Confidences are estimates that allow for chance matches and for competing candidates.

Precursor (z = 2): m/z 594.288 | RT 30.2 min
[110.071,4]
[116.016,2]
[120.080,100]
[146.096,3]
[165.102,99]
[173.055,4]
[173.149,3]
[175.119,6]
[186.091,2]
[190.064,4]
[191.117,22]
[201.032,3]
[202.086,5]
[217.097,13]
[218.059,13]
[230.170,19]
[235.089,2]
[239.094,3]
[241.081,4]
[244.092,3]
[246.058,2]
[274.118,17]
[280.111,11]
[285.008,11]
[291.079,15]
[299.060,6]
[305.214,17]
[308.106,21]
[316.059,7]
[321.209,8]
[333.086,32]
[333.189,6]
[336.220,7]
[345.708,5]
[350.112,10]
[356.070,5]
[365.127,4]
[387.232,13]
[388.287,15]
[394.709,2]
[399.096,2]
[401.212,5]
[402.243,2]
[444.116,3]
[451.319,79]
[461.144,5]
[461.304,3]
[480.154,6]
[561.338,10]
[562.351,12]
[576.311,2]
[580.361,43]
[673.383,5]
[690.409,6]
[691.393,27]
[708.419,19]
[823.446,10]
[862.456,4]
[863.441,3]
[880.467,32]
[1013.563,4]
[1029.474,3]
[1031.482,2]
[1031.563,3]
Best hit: FC(cam)GDQEK(tmtpro)
Conf.: 99%
Could also be: none close
Elemental formula: C44[13C]7H79N11[15N]2O17S
Intensity explained: 56%
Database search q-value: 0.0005
Protein: GDP-fucose protein O-fucosyltransferase 2 (Pofut2, Q8VHI3)
Position in protein: 411-417
Observed mass: 1186.561 Da
Stretches of unproven order: F1-C2
Annotation: y1 (451.319) | y2 (580.361) | y3 (708.419) | y4 (823.446) | y5 (880.467) | b2 (308.106) | b3 (365.127) | b4 (480.154) | y2-H2O (562.351) | y3-H2O (690.409) | y3-NH3 (691.393) | y5-H2O (862.456) | y5-NH3 (863.441) | a2 (280.111) | int(GD) (173.055) | int(C(cam)G-CO) (190.064) | int(C(cam)G) (218.059) | int(DQ) (244.092) | int(C(cam)GD) (333.086) | int(C(cam)GDQ) (461.144) | immonium F (120.080) | tag ion (305.214)

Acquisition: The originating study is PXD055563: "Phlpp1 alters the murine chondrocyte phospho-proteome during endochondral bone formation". Derived from Mus musculus. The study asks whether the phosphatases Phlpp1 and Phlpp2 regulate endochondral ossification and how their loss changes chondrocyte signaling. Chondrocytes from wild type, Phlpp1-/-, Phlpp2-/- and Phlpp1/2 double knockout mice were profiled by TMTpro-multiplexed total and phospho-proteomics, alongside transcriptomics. Digestion of the proteins employed trypsin. MS instrument: Orbitrap Fusion Lumos.